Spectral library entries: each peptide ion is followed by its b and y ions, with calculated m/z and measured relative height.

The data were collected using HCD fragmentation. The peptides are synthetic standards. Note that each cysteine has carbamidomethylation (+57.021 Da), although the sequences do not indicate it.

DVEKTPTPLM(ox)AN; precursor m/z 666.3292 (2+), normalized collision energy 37
133.061	100	y(1)
204.098	67	y(2)
215.103	79	b(2)
335.674	2	b(6)++
344.145	27	b(3)
351.133	55	y(3)
386.198	3	b(7)++
434.724	14	b(8)++
464.217	5	y(4)
472.240	26	b(4)
491.266	3	b(9)++
561.270	65	y(5)
573.288	80	b(5)
662.318	6	y(6)
670.341	10	b(6)
759.371	13	y(7)
771.388	56	b(7)
860.418	5	y(8)
981.525	21	b(9)
988.513	5	y(9)
1117.556	6	y(10)

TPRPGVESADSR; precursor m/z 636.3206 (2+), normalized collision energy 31
175.119	6	y(1)
262.151	100	y(2)
355.209	6	b(3)
535.247	5	y(5)
537.270	7	y(10)++
549.265	3	b(11)++
585.797	5	y(11)++
737.394	5	b(7)
895.463	3	b(9)
917.432	20	y(9)
1010.490	65	b(10)

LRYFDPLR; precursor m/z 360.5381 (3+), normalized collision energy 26
175.119	20	y(1)
193.132	26	y(3)++
217.132	1	b(3)++
250.645	1	y(4)++
270.192	19	b(2)
288.203	21	y(2)
290.666	1	b(4)++
348.179	3	b(5)++
385.256	100	y(3)
433.256	21	b(3)
483.761	4	y(7)++
500.283	8	y(4)
580.324	20	b(4)
647.351	1	y(5)
695.351	19	b(5)
792.404	1	b(6)

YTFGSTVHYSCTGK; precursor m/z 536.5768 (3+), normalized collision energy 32
147.113	20	y(1)
204.134	17	y(2)
265.118	30	b(2)
305.182	12	y(3)
426.687	33	y(7)++
465.213	9	y(4)
476.221	12	y(8)++
526.745	9	y(9)++
552.245	40	y(5)
570.261	19	y(10)++
598.772	74	y(11)++
672.306	100	y(12)++
715.308	50	y(6)
722.830	29	y(13)++
852.367	74	y(7)
951.435	16	y(8)
1052.483	9	y(9)
1139.515	5	y(10)
1196.536	17	y(11)

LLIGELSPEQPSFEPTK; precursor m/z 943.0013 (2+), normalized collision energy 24
147.113	3	y(1)
227.175	48	b(2)
248.160	1	y(2)
340.259	12	b(3)
345.213	35	y(3)
397.281	6	b(4)
474.256	9	y(4)
526.324	46	b(5)
580.285	7	y(10)++
621.324	2	y(5)
623.801	4	y(11)++
639.408	24	b(6)
680.343	1	y(12)++
726.440	25	b(7)
744.864	1	y(13)++
773.375	5	y(14)++
805.409	43	y(7)
823.492	1	b(8)
829.917	20	y(15)++
886.459	2	y(16)++
933.468	6	y(8)
952.535	2	b(9)
1062.510	4	y(9)
1080.594	9	b(10)
1159.563	100	y(10)
1246.595	67	y(11)
1264.678	1	b(12)
1359.679	24	y(12)
1411.747	1	b(13)
1488.722	5	y(13)
1540.789	3	b(14)
1545.743	19	y(14)
1658.827	3	y(15)

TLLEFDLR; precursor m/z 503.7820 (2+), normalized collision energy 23
175.119	1	y(1)
215.139	53	b(2)
288.203	10	y(2)
328.223	9	b(3)
396.716	16	y(6)++
403.230	3	y(3)
453.258	3	y(7)++
457.266	4	b(4)
550.298	18	y(4)
604.334	1	b(5)
679.341	35	y(5)
719.361	1	b(6)
792.425	100	y(6)
905.509	1	y(7)

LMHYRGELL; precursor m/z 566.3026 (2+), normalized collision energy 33
132.102	20	y(1)
245.186	7	y(2)
382.191	16	b(3)
444.240	92	y(7)++
500.755	15	b(8)++
509.761	22	y(8)++
587.351	12	y(5)
750.414	70	y(6)
887.473	100	y(7)
1000.503	7	b(8)
1018.514	14	y(8)

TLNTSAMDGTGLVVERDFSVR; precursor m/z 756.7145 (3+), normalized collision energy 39
175.119	93	y(1)
215.139	39	b(2)
329.182	10	b(3)
390.212	8	y(6)++
508.288	51	y(4)
553.801	7	y(9)++
717.889	100	y(13)++
775.402	29	y(14)++
840.922	19	y(15)++
876.441	24	y(16)++
919.957	23	y(17)++
970.481	10	y(18)++
1027.502	15	y(19)++

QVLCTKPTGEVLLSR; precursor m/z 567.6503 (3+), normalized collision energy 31
175.119	8	y(1)
228.134	14	b(2)
244.663	3	y(4)++
262.151	11	y(2)
341.218	4	b(3)
375.235	29	y(3)
486.280	36	y(9)++
488.319	44	y(4)
501.249	2	b(4)
550.327	15	y(10)++
587.388	23	y(5)
600.851	10	y(11)++
680.866	42	y(12)++
716.430	8	y(6)
737.408	57	y(13)++
773.452	27	y(7)
786.943	5	y(14)++
874.499	16	y(8)
971.552	100	y(9)
1099.647	4	y(10)
1200.695	6	y(11)